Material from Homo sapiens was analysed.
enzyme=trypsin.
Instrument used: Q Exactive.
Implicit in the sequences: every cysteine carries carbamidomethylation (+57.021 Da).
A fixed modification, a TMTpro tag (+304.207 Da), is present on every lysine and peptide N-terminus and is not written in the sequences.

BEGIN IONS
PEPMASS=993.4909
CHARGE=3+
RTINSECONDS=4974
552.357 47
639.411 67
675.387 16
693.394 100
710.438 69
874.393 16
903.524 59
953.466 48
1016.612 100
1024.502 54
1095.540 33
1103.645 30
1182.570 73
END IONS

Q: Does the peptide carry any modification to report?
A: Yes, the following: phosphorylation on Y18.

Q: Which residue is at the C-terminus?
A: Lysine, written K.

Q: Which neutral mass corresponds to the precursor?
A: It comes to 2977.451 Da, via (m/z − 1.00728) × 3.

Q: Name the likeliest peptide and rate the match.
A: VASMPLISSTCDMVSAAY[+79.9663]ASTK
How sure: 0.99
Alternatives: none found

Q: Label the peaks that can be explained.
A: 710.438: y4 | 953.466: y5 | 1024.502: y6 | 1095.540: y7 | 1182.570: y8 | 693.394: b4 | 903.524: b6 | 1016.612: b7 | 1103.645: b8 | 675.387: b4-H2O

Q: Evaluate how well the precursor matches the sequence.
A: The mass error is +0.4 ppm, as the calculated m/z is 993.4905.

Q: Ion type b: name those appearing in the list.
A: b4, b6, b7 and b8.

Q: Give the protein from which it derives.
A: Perilipin-3 (PLIN3, O60664), residues 29 to 50.

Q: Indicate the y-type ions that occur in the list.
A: y4, y5, y6, y7 and y8.